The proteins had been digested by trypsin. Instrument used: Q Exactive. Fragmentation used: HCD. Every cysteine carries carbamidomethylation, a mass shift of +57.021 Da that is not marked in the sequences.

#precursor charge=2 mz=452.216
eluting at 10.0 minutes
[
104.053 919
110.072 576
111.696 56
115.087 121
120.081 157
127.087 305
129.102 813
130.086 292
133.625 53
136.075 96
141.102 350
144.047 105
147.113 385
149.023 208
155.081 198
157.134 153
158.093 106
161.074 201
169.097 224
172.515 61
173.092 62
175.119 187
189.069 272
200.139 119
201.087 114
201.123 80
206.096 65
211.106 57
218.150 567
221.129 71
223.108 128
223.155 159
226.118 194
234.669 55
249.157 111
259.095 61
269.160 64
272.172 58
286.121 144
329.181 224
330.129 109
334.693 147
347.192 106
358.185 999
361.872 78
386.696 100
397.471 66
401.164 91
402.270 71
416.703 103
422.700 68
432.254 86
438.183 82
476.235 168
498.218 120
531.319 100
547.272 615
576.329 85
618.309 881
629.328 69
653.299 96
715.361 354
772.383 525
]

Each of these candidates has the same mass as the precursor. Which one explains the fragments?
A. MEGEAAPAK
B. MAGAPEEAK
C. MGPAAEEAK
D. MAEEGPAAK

Select C (MGPAAEEAK). How many b and y ions does each candidate match? 4 for A, 6 for B, 12 for C and 4 for D.

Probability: 99%
Ions assigned:
m/z 358.185: y7^2
m/z 104.053: M immonium
m/z 618.309: y6
m/z 129.102: y1-H2O
m/z 547.272: y5
m/z 218.150: y2
m/z 772.383: y8
m/z 147.113: y1
m/z 715.361: y7
m/z 141.102: internal-PA-CO
m/z 127.087: internal-GP-CO
m/z 130.086: y1-NH3
m/z 189.069: b2
m/z 329.181: y3-H2O
m/z 169.097: internal-PA
m/z 161.074: a2
m/z 155.081: internal-GP
m/z 226.118: internal-GPA
m/z 476.235: y4
m/z 286.121: b3
m/z 498.218: internal-PAAEE
m/z 200.139: y2-H2O
m/z 201.087: internal-AE
m/z 330.129: internal-AEE
m/z 347.192: y3
m/z 386.696: y8^2
m/z 401.164: internal-AAEE
m/z 201.123: y2-NH3
m/z 173.092: internal-AE-CO